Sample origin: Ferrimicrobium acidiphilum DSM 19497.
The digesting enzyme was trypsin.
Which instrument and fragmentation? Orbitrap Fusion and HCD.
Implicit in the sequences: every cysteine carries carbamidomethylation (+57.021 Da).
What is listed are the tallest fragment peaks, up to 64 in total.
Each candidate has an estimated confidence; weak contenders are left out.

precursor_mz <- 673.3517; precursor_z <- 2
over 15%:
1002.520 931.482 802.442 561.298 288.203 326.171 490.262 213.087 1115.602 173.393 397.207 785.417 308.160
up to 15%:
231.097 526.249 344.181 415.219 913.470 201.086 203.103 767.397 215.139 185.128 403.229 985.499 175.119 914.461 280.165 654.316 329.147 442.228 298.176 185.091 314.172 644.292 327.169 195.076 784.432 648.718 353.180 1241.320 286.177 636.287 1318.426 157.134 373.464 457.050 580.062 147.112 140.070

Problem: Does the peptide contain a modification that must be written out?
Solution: Yes, it has deamidation on Q1.

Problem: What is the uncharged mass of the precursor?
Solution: 1344.689 Da, which is the difference m/z − 1.00728 multiplied by 2.

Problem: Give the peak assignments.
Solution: 175.12 (y1 +R), 288.20 (y2 +I), 403.23 (y3 +D), 490.26 (y4 +S), 561.30 (y5 +A), 802.44 (y7 +QL), 931.48 (y8 +E), 1002.52 (y9 +A), 1115.60 (y10 +L), 231.10 (b2 +Q[+0.9840]T), 344.18 (b3 +L), 415.22 (b4 +A), 784.43 (y7-18), 913.47 (y8-18), 914.46 (y8-17), 985.50 (y9-17), 213.09 (b2-18), 326.17 (b3-18), 397.21 (b4-18), 526.25 (b5-18), 767.40 (b7-18), 203.10 (a2), 157.13 (internal-LA-28), 185.13 (internal-LA), 201.09 (internal-AE), 215.14 (internal-TL), 286.18 (internal-TLA), 314.17 (internal-LAE), 329.15 (internal-AEQ), 442.23 (internal-LAEQ)

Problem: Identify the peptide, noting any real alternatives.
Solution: Q[+0.9840]TLAEQLASDIR - firm